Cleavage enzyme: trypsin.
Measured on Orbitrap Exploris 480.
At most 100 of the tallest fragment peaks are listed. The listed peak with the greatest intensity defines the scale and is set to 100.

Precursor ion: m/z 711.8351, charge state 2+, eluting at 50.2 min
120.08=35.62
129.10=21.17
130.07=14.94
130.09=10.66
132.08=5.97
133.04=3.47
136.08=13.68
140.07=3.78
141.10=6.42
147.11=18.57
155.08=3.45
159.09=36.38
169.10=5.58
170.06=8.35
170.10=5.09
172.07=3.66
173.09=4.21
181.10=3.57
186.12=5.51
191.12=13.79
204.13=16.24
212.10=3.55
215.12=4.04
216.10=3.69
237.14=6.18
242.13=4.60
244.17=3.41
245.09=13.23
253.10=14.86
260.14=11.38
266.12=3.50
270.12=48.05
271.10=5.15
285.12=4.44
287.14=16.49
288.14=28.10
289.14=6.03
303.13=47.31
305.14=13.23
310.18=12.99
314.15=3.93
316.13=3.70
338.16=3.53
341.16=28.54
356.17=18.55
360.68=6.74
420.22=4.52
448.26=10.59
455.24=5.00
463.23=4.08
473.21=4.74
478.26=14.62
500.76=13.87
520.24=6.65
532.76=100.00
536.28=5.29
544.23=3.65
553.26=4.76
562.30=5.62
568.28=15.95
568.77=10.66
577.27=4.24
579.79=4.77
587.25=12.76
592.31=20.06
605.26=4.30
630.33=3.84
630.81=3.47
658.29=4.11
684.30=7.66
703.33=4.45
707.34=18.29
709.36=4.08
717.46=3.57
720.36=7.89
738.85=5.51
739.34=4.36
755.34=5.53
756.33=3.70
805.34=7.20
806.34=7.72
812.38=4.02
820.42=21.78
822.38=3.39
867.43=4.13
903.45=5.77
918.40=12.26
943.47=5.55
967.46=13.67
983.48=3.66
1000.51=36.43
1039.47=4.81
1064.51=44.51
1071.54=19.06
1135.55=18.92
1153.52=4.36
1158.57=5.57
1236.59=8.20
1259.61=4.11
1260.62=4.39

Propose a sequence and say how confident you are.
{"WTAPM[Oxidation]IDNPAYK": 0.99}

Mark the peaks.
532.76 → y9++
270.12 → b2-H2O
1064.51 → y9
159.09 → imm(W)
341.16 → b3-H2O
288.14 → b2
820.42 → y7
129.10 → y1-H2O
592.31 → y5
1135.55 → y10
147.11 → y1
707.34 → y6
568.28 → y10++
478.26 → y4
500.76 → y9-CH4SO++
136.08 → imm(Y)
967.46 → y8
245.09 → PM[Oxidation] internal
310.18 → y2
587.25 → PM[Oxidation]IDN internal
260.14 → a2
130.09 → y1-NH3
1236.59 → y11
684.30 → PM[Oxidation]IDNP internal
141.10 → AP-CO internal
903.45 → y8-CH4SO
169.10 → AP internal
536.28 → y10-CH4SO++
473.21 → PM[Oxidation]ID internal
703.33 → parent-NH3++
173.09 → TA internal
316.13 → APM[Oxidation] internal
212.10 → NP internal
155.08 → TA-H2O internal
Probably co-isolated: AFHVHQFGDNTNGC[Carbamidomethyl]TSAGPHFNPFGK, 4+, precursor 711.83. Ions: y2 204.13, b3 356.17, y4 448.26, b4 455.24, y5 562.30, y6 709.36, b6 720.36, b7 867.43, y8 943.47, y9 1000.51, y10 1071.54, b10 1153.52, y11 1158.57, y12 1259.61